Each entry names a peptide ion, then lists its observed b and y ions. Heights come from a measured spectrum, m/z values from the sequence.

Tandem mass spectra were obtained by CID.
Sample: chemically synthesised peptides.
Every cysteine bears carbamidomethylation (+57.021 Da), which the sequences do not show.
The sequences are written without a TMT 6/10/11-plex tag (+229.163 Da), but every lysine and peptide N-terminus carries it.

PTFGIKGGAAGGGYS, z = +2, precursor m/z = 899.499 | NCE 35
428.271	60	b2
440.178	20	y5
511.215	20	y6
575.339	60	b3
580.366	70	b7 2+
582.252	20	y7
583.822	10	y11 2+
608.876	130	b8 2+
612.333	10	y12 2+
632.361	110	b4
644.395	370	b9 2+
679.913	420	b10 2+
696.295	20	y9
708.424	260	b11 2+
736.935	310	b12 2+
745.445	130	b5
765.446	599	b13 2+
846.977	999	b14 2+
1053.553	160	y10
1102.703	110	b6
1159.724	30	b7
1166.637	30	y11
1216.745	30	b8
1223.658	160	y12
1287.782	50	b9
1358.820	20	b10
1370.727	60	y13
1471.774	20	y14
1472.863	30	b12

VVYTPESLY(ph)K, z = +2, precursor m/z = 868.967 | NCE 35
329.239	240	b1
376.276	110	y1
428.307	300	b2
523.262	30	y6 2+
573.786	10	y7 2+
591.370	400	b3
619.305	110	y2
692.418	599	b4
732.389	60	y3
789.471	60	b5
819.422	999	y4
918.513	170	b6
948.464	70	y5
1005.545	40	b7
1045.517	769	y6
1118.630	40	b8
1146.565	230	y7
1309.628	210	y8
1361.659	40	b9
1408.696	200	y9

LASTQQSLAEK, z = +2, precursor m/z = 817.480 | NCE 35
343.254	609	b1
376.276	699	y1
414.291	559	b2
501.323	320	b3
505.318	529	y2
576.355	679	y3
602.371	260	b4
689.440	350	y4
730.430	460	b5
776.472	679	y5
858.488	539	b6
904.530	360	y6
945.520	340	b7
1032.589	300	y7
1058.604	460	b8
1129.641	470	b9
1133.636	400	y8
1220.668	689	y9
1258.684	739	b10
1291.706	999	y10

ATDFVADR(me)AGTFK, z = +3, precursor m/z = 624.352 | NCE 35
301.207	70	b1
376.276	150	y1
402.255	40	b2
461.787	999	y6 2+
517.282	699	b3
519.301	50	y7 2+
523.344	160	y2
554.819	30	y8 2+
560.303	180	b8 2+
595.822	170	b9 2+
604.353	60	y9 2+
664.350	200	b4
674.857	20	b11 2+
677.888	829	y10 2+
681.413	310	y4
735.401	140	y11 2+
748.391	80	b12 2+
752.450	320	y5
763.419	210	b5
785.925	280	y12 2+
834.456	150	b6
922.567	20	y6
949.483	539	b7

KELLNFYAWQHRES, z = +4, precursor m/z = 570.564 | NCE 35
264.630	30	y4 2+
294.218	10	b1 2+
358.739	40	b2 2+
391.194	70	y3
415.281	50	b3 2+
421.699	90	y6 2+
457.217	70	y7 2+
471.823	70	b4 2+
484.234	40	y11 3+
521.928	220	y12 3+
528.253	669	y4
538.749	40	y8 2+
587.428	10	b1
602.379	480	b6 2+
612.283	10	y9 2+
630.354	40	b11 3+
656.311	220	y5
669.305	40	y10 2+
682.388	70	b12 3+
683.910	519	b7 2+
716.471	10	b2
719.429	999	b8 2+
725.847	20	y11 2+
782.389	30	y12 2+
812.469	60	b9 2+
842.390	160	y6
876.498	30	b10 2+
913.427	120	y7
1076.491	10	y8